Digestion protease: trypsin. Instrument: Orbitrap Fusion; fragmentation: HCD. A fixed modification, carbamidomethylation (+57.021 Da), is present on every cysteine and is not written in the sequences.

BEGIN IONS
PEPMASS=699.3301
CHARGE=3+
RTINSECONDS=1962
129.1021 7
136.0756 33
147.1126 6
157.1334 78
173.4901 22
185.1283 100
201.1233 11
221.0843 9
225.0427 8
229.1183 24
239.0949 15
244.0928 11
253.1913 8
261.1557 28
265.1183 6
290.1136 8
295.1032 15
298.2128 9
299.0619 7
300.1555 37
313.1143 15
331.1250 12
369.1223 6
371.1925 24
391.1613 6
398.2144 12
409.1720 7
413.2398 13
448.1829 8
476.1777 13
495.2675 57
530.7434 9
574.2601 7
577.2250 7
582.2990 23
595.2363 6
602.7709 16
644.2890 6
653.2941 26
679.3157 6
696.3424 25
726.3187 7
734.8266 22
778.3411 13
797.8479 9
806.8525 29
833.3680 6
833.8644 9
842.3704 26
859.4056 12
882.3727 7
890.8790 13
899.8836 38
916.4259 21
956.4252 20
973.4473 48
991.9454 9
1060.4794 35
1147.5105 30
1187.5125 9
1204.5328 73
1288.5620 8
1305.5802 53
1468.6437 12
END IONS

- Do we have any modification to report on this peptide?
  The answer is no.

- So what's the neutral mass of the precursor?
  It is 2094.968 Da, since (m/z − 1.00728) × 3 gives that value.

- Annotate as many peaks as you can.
  147.1126 y1 +K | 261.1557 y2 +N | 398.2144 y3 +H | 495.2675 y4 +P | 582.2990 y5 +S | 696.3424 y6 +N | 859.4056 y7 +Y | 916.4259 y8 +G | 973.4473 y9 +G | 1060.4794 y10 +S | 530.7434 y10++ | 1147.5105 y11 +S | 574.2601 y11++ | 1204.5328 y12 +G | 602.7709 y12++ | 1305.5802 y13 +T | 653.2941 y13++ | 1468.6437 y14 +Y | 734.8266 y14++ | 778.3411 y15++ +S | 806.8525 y16++ +G | 842.3704 y17++ +A | 899.8836 y18++ +D | 956.4252 y19++ +I | 991.9454 y20++ +A | 185.1283 b2 +LA | 298.2128 b3 +I | 413.2398 b4 +D | 129.1021 y1-H2O | 679.3157 y6-NH3 | 1187.5125 y12-NH3 | 1288.5620 y13-NH3 | 644.2890 y13-H2O++ | 726.3187 y14-NH3++ | 797.8479 y16-H2O++ | 833.3680 y17-H2O++ | 833.8644 y17-NH3++ | 890.8790 y18-H2O++ | 157.1334 a2 | 201.1233 internal ID-CO | 229.1183 internal ID | 244.0928 internal DAG | 265.1183 internal YT | 300.1555 internal AID | 331.1250 internal DAGS | 371.1925 internal AIDA | 409.1720 internal GSYT | 136.0756 Imm-Y

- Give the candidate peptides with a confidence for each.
  LAIDAGSYTGSSGGYNSPHNK (high, 99%)